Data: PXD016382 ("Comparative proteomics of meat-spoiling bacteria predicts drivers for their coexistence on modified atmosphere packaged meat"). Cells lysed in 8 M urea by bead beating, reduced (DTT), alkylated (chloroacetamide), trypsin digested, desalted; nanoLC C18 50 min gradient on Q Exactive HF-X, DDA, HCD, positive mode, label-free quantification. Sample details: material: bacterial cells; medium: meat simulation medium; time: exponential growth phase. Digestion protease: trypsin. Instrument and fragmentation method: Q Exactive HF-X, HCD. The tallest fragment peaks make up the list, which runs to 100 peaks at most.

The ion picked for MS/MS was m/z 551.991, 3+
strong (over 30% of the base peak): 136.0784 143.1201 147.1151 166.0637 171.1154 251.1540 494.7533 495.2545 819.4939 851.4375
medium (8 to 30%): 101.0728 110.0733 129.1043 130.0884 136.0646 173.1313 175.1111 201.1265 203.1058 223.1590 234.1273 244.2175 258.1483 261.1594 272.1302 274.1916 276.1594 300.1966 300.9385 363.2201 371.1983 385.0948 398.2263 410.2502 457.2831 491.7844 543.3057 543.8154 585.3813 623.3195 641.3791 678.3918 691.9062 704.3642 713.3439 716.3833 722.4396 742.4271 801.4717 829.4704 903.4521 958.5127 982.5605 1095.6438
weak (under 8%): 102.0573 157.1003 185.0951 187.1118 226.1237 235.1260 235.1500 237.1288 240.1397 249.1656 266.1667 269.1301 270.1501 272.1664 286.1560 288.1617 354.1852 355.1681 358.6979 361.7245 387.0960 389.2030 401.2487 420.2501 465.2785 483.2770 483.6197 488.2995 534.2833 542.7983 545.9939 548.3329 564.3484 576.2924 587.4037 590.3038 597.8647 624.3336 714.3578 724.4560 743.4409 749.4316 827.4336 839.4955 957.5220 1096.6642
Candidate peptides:
#1 AVTTSVIYPHKPVNK, high
Modified residues: none; Monoisotopic mass: 1652.9250 Da; Share of listed intensity explained: 41%; Protein's organism: Brochothrix thermosphacta
Ion assignments:
ion	m/z
y1	147.1151
y2	261.1594
y4	457.2831
y5	585.3813
y6	722.4396
y6++	361.7245
y7	819.4939
y7++	410.2502
y8	982.5605
y8++	491.7844
y9	1095.6438
y10++	597.8647
y11++	641.3791
y12++	691.9062
y13++	742.4271
b2	171.1154
b3	272.1664
y1-H2O	129.1043
y1-NH3	130.0884
a2	143.1201
int(TSV-H2O)	270.1501
int(TSV)	288.1617
int(SVI)	300.1966
int(PHK)	363.2201
imm. H	110.0733
imm. Y	136.0784